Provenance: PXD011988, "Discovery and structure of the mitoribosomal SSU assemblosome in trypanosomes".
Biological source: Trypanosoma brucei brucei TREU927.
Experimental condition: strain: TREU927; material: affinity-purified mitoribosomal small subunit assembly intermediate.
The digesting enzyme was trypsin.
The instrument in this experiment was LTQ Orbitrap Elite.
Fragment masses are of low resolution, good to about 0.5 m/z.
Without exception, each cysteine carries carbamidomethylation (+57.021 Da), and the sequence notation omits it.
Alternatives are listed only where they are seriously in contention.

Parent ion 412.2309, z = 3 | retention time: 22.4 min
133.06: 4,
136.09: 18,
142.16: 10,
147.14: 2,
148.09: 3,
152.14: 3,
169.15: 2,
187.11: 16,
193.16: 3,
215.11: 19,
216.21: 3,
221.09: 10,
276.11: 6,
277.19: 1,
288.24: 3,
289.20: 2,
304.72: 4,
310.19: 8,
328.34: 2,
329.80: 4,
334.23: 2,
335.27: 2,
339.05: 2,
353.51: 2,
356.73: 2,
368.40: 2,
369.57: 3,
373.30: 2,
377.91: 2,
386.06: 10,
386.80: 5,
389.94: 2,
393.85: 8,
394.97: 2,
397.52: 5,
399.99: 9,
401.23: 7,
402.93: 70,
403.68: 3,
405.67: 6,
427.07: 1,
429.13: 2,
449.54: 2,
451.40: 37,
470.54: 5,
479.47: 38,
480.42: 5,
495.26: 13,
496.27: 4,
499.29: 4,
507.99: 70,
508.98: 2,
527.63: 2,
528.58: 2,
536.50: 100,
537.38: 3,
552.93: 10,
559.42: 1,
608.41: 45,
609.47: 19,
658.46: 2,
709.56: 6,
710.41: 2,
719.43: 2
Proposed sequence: YGIDKEQLLR (prob. 0.99)
Mods: none
Intensity explained: 40%
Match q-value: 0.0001
Taxon: Trypanosoma brucei
Observed mass: 1233.671 Da
Peak identities:
133.06: 4 [n/a],
136.09: 18 [imm Y],
142.16: 10 [n/a],
147.14: 2 [n/a],
148.09: 3 [n/a],
152.14: 3 [n/a],
169.15: 2 [n/a],
187.11: 16 [n/a],
193.16: 3 [a2],
215.11: 19 [n/a],
216.21: 3 [n/a],
221.09: 10 [b2],
276.11: 6 [n/a],
277.19: 1 [n/a],
288.24: 3 [y2],
289.20: 2 [n/a],
304.72: 4 [n/a],
310.19: 8 [n/a],
328.34: 2 [n/a],
329.80: 4 [y5(2+)],
334.23: 2 [b3],
335.27: 2 [n/a],
339.05: 2 [n/a],
353.51: 2 [n/a],
356.73: 2 [n/a],
368.40: 2 [n/a],
369.57: 3 [n/a],
373.30: 2 [n/a],
377.91: 2 [n/a],
386.06: 10 [n/a],
386.80: 5 [n/a],
389.94: 2 [n/a],
393.85: 8 [y6(2+)],
394.97: 2 [n/a],
397.52: 5 [n/a],
399.99: 9 [n/a],
401.23: 7 [n/a],
402.93: 70 [n/a],
403.68: 3 [n/a],
405.67: 6 [n/a],
427.07: 1 [n/a],
429.13: 2 [n/a],
449.54: 2 [n/a],
451.40: 37 [y7(2+)],
470.54: 5 [n/a],
479.47: 38 [n/a],
480.42: 5 [n/a],
495.26: 13 [n/a],
496.27: 4 [n/a],
499.29: 4 [n/a],
507.99: 70 [y8(2+)],
508.98: 2 [n/a],
527.63: 2 [n/a],
528.58: 2 [n/a],
536.50: 100 [y9(2+)],
537.38: 3 [n/a],
552.93: 10 [n/a],
559.42: 1 [n/a],
608.41: 45 [n/a],
609.47: 19 [n/a],
658.46: 2 [n/a],
709.56: 6 [n/a],
710.41: 2 [n/a],
719.43: 2 [n/a]